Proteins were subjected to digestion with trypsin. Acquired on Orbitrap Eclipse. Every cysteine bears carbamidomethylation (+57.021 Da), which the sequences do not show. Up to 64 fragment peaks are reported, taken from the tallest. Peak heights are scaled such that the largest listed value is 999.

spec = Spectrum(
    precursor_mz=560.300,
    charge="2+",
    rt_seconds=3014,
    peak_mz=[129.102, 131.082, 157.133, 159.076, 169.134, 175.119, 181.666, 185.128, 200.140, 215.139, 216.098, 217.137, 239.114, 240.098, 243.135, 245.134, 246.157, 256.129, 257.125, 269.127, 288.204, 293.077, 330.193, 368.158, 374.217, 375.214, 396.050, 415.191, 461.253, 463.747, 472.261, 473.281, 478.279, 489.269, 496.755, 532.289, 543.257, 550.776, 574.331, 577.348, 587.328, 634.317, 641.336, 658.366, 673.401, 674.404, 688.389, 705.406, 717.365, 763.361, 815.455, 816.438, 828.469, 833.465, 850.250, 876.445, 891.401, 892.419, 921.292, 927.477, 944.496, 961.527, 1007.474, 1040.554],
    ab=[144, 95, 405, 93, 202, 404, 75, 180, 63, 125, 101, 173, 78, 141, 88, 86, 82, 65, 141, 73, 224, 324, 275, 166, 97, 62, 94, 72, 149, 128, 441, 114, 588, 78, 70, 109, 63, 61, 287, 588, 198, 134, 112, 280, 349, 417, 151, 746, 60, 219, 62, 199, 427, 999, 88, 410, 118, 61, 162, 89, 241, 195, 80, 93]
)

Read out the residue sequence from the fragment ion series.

The precursor's neutral mass is 1118.585 Da, given m/z 560.300 and charge 2+.

y series | from C-terminus | start H2O + H+ (19.018):
y1 175.119: +156.101 = R
y2 288.204: +113.085 = L/I
y3 478.279: +190.075 = W(+3.99)
y4 577.348: +99.069 = V
y5 705.406: +128.058 = Q
y6 833.465: +128.059 = Q
y7 961.527: +128.062 = Q
Interval from the last y ion to the full peptide (MH+): 158.07 = possibly A + S, or G + T

b ions in order from the N-terminus, measured from a proton (1.007):
b2 159.076: +158.069 = possibly A + S, or G + T
b4 415.191: +256.115 = maybe Q + Q
b5 543.257: +128.066 = Q

Reading, N- to C-terminus: {158.069}QQQVW(kyn)LR (unresolved stretches are given as masses). I and L are not distinguished.

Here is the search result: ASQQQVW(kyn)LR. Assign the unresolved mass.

158.069 = AS (calculated 158.069)
The peptide's calculated mass is 1118.583 Da.

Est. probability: 90%
Marked peaks: y_1 +R = 175.119; y_2 +L = 288.204; y_3 +W(kyn) = 478.279; y_4 +V = 577.348; y_5 +Q = 705.406; y_6 +Q = 833.465; y_7 +Q = 961.527; b_2 +AS = 159.076; b_4 +QQ = 415.191; b_5 +Q = 543.257; y_3-NH3 = 461.253; y_6-NH3 = 816.438; y_7-NH3 = 944.496; b_3-H2O = 269.127; b_8-H2O = 927.477; a_2 = 131.082